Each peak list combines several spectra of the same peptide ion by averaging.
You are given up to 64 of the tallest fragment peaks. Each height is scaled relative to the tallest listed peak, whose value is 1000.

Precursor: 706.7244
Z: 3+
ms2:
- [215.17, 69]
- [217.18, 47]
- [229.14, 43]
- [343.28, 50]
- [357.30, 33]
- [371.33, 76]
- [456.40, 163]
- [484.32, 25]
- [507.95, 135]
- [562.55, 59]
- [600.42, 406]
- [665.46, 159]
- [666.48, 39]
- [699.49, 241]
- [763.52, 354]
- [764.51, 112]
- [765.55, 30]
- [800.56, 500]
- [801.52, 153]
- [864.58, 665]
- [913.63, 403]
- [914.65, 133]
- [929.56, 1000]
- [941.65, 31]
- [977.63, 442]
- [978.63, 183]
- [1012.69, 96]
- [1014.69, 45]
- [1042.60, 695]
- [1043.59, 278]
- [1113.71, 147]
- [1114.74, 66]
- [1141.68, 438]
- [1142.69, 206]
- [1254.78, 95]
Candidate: LRN[Deamidated]GVTATDLVLTVTQM[Oxidation]LR, probability 90%
PTMs: deamidation on N3 and oxidation on M17
Calculated monoisotopic mass: 2117.1514 Da
Explained intensity: 64%
Backbone bonds with an ion: 5 of 18
Fragment matches:
* 763.52 = y6
* 864.58 = y7
* 977.63 = y8
* 929.56 = b9
* 1042.60 = b10
* 1141.68 = b11
* 1254.78 = b12
* 456.40 = b9-H2O^2
* 562.55 = b11-H2O^2
* 1113.71 = a11
* 764.51 = y6+i
* 978.63 = y8+i
* 1043.59 = b10+i
* 1142.69 = b11+i

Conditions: The biological material was derived from Zea mays. Precursor fragmentation: HCD. The fragment scans are low resolution (about ±0.5 m/z).